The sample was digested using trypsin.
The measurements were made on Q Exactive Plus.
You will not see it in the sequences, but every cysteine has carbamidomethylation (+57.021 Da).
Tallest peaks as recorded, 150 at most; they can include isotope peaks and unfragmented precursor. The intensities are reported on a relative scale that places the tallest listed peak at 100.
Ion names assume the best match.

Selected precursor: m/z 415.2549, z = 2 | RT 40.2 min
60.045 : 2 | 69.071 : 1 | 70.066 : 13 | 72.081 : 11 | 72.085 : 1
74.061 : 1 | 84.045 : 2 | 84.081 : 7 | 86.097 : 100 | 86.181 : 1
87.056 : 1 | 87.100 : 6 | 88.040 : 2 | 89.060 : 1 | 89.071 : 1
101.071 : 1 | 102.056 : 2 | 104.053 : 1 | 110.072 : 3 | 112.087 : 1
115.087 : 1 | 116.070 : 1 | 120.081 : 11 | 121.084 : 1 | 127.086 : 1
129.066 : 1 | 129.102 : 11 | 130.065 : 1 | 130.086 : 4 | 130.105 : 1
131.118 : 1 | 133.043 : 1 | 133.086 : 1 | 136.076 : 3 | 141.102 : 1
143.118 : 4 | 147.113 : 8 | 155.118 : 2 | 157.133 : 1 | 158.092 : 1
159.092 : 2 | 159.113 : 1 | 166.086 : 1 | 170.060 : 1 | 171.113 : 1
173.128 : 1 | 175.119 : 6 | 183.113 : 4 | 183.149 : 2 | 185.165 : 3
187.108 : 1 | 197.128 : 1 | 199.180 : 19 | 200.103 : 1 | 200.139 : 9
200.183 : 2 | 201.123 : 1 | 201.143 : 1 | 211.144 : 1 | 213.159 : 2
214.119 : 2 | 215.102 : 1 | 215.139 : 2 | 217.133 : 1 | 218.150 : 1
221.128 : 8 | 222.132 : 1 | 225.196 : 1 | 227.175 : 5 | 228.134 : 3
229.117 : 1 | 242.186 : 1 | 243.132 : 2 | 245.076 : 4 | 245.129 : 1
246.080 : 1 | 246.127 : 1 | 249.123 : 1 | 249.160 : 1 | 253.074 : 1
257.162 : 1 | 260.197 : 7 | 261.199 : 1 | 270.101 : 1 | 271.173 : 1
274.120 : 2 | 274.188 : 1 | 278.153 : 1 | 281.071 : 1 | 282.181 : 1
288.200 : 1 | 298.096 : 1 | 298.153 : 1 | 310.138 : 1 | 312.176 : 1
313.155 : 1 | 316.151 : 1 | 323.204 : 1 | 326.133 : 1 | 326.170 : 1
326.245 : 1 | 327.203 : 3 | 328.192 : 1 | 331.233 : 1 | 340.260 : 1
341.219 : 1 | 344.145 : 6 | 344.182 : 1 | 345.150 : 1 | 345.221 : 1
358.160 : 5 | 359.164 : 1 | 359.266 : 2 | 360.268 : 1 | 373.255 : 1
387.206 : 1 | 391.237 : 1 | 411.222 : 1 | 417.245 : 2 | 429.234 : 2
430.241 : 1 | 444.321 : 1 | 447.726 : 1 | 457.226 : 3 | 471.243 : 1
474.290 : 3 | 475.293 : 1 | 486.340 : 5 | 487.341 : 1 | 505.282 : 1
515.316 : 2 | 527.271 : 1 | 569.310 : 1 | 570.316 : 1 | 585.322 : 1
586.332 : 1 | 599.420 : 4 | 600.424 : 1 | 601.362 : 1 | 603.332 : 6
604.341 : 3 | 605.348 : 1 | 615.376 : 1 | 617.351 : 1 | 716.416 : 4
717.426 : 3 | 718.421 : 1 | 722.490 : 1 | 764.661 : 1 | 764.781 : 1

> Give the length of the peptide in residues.
7 amino acid residues.

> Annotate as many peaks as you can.
  147.113 y1 +K
  260.197 y2 +L
  359.266 y3 +V
  474.290 y4 +D
  603.332 y5 +E
  716.416 y6 +L
  227.175 b2 +LL
  471.243 b4 +ED
  570.316 b5 +V
  129.102 y1-H2O
  130.086 y1-NH3
  242.186 y2-H2O
  585.322 y5-H2O
  199.180 a2
  185.165 int. VL-CO
  187.108 int. DV-CO
  213.159 int. VL
  215.102 int. DV
  215.139 int. LE-CO
  243.132 int. LE
  245.076 int. ED
  326.133 int. EDV-H2O
  344.145 int. EDV
  358.160 int. LED
  457.226 int. LEDV
  72.081 imm(V)
  84.045 imm(E-H2O)
  84.081 imm(K-NH3)
  86.097 imm(L/I)
  88.040 imm(D)
  102.056 imm(E)
  87.100 imm(L/I) M+1
  130.105 y1-H2O M+1
  200.183 a2 M+1
  246.080 int. ED M+1
  261.199 y2 M+1
  345.150 int. EDV M+1
  359.164 int. LED M+1
  360.268 y3 M+1
  475.293 y4 M+1

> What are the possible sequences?
1) LLEDVLK | 0.99

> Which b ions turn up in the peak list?
b2, b4 and b5.

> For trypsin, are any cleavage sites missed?
There are none.